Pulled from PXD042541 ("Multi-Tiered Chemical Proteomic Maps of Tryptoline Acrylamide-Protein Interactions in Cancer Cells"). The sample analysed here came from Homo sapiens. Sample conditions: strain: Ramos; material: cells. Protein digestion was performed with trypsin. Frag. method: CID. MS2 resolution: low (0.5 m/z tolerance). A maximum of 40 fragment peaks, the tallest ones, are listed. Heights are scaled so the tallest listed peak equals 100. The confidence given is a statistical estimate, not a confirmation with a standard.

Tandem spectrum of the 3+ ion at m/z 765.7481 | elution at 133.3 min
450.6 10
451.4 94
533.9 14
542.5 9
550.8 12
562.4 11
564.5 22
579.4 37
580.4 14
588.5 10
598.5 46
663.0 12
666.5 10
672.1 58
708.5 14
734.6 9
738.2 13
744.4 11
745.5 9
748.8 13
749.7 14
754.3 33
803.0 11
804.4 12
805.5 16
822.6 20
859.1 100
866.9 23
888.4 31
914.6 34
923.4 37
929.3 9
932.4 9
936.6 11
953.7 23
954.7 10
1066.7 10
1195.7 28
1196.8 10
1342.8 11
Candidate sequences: {"[TMTpro]-LSIYGDLEFMNEQK[TMTpro]": "99%"}
PTMs: a TMTpro tag on the N-terminus and a TMTpro tag on K14; Calculated mass: 2294.2114 Da; Error: +4.8 ppm; Share of listed intensity explained: 64%; Bonds covered: 6 of 13; Measured neutral mass: 2294.222 Da; Stretches of unproven order: L1-L7, F9-M10
Ions assigned: y1 at 451.4, y2 at 579.4, y3 at 708.5, y4 at 822.6, b7 at 1066.7, b7²⁺ at 533.9, b8 at 1195.7, b8²⁺ at 598.5, b12²⁺ at 859.1, b13²⁺ at 923.4, y2-NH3 at 562.4, y4-NH3 at 805.5, y5-NH3 at 936.6, b9-H2O²⁺ or y8-H2O²⁺ at 663.0, y8²⁺ or b9²⁺ at 672.1, y5 or b6 at 953.7, b9 or y8 at 1342.8, y2 iso1 at 580.4, b8 iso1 at 1196.8